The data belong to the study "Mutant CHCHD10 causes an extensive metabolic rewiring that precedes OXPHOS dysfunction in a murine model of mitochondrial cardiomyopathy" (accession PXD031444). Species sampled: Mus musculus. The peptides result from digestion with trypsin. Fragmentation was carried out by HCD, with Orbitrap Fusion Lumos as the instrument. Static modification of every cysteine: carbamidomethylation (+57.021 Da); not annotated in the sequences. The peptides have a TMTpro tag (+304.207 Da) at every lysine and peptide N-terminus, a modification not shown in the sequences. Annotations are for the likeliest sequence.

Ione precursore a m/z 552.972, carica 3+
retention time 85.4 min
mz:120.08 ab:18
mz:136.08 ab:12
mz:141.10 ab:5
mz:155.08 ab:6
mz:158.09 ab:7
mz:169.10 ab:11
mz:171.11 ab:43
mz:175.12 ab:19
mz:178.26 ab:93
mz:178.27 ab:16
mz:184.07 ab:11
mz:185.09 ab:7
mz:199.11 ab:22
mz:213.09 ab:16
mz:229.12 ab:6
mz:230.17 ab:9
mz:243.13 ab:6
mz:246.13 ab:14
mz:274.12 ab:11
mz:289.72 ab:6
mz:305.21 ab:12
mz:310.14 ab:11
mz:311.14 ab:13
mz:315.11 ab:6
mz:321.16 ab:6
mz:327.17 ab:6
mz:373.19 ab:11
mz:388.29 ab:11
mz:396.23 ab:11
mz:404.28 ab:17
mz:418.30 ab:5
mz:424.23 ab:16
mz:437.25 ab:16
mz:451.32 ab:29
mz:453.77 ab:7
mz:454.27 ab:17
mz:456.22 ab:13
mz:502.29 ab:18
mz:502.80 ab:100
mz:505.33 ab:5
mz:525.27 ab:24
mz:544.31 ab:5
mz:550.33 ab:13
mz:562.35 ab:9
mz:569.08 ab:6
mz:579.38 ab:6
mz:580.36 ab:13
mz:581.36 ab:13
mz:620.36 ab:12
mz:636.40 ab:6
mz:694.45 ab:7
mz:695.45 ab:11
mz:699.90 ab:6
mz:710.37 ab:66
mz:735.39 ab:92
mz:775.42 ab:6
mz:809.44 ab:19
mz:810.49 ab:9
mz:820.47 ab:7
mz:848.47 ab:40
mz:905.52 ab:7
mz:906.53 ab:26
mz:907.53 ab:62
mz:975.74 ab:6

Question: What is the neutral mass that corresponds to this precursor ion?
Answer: Computed: 1655.894 Da. Method: (m/z − 1.00728) × 3.

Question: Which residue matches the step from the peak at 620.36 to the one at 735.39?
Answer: Peak-to-peak difference 115.03; matches aspartate (D), residue mass 115.03.

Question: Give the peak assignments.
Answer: 735.39 [b4], 710.37 [y5], 848.47 [b5], 175.12 [y1], 809.44 [y6], 404.28 [b1], 437.25 [y3], 550.33 [y4], 620.36 [b3], 136.08 [Y immonium], 305.21 [intact tag], 373.19 [internal LVC], 158.09 [y1-NH3], 321.16 [y2-NH3], 505.33 [b2]

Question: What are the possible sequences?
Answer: VTDDLVCLVYR
P(correct): 99%
Alternative assignments: none

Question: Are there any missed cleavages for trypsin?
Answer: None present.